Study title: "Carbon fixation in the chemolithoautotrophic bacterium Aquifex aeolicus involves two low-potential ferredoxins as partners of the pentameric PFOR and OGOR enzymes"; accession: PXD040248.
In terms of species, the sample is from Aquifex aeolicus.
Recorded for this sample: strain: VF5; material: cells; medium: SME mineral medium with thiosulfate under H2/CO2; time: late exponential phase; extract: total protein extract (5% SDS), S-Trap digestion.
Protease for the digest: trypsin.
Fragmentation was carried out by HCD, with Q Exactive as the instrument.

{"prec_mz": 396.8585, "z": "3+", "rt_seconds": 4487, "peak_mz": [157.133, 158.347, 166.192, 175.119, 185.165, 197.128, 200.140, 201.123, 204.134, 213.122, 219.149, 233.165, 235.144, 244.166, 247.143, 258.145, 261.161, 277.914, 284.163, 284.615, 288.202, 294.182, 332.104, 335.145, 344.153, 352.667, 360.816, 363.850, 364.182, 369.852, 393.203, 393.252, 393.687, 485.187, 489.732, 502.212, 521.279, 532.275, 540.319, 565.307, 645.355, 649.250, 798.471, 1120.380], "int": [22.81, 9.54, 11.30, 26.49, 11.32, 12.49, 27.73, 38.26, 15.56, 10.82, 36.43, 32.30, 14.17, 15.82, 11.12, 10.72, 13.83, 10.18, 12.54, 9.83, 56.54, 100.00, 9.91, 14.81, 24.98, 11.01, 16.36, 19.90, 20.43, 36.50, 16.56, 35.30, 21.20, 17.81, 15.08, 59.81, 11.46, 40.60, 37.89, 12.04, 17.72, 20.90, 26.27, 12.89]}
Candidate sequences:
#1 KEEDM(ox)FVFK (confidence 99%)
Formula: C54H81N11O17S | Monoisotopic mass: 1187.5533 Da | Order taken from the database: K1-E2, E3-D4, F8-K9
Peak identities: 197.128: y3^2+; 258.145: b2; 294.182: y2; 393.252: y3; 485.187: b4-NH3; 502.212: b4; 540.319: y4; 649.250: b5